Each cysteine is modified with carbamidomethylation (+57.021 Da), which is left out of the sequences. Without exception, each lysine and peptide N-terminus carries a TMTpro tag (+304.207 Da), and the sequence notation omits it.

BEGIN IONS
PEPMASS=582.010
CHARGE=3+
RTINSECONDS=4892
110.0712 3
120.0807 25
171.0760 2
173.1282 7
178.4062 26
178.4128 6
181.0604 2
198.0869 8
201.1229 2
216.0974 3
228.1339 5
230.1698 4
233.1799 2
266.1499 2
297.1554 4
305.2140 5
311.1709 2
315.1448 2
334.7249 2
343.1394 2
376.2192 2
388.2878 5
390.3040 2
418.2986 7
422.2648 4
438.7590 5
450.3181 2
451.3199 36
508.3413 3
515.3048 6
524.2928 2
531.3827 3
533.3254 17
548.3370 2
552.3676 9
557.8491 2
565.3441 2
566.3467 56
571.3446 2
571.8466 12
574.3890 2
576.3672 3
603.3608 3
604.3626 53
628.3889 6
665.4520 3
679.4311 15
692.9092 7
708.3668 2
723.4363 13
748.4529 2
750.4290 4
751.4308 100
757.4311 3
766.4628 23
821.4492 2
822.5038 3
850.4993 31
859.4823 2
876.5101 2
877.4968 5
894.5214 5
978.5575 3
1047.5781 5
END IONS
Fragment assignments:
451.3199: y(1)
566.3467: y(2)
679.4311: y(3)
766.4628: y(4)
894.5214: y(5)
418.2986: b(1)
533.3254: b(2)
604.3626: b(3)
751.4308: b(4)
850.4993: b(5)
978.5575: b(6)
548.3370: y(2)-H2O
748.4529: y(4)-H2O
876.5101: y(5)-H2O
877.4968: y(5)-NH3
438.7590: y(5)-H2O++
1047.5781: b(7)-H2O
390.3040: a(1)
576.3672: a(3)
723.4363: a(4)
822.5038: a(5)
173.1282: int SL-CO
198.0869: int QS-H2O
201.1229: int SL
216.0974: int QS
228.1339: int VQ
120.0807: F immonium
305.2140: cleaved tag
Candidate sequences:
1. IDAFVQSLDK (prob. 99%)
Formula: C67[13C]14H132N14[15N]4O23 | Cleavages seen: 9 of 9 | Protein match: O-phosphoseryl-tRNA(Sec) selenium transferase (SEPSECS, Q9HD40) | Position in protein: 275-284 | Species: Homo sapiens | Precursor neutral mass: 1743.008 Da | Order not shown by the fragments: none

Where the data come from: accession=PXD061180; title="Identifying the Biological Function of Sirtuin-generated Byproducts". This one is from Homo sapiens. Recorded for this sample: strain: HCT116; material: cell lysate; extract: soluble fraction after 48-58 °C heat gradient; multiplexed treatments: water control, O-acetyl-ADP-ribose, ADP-ribose, nicotinamide, NAD, AMP (1 mM each). Digested with trypsin. The instrument in this experiment was Orbitrap Fusion Lumos; ions were fragmented by HCD.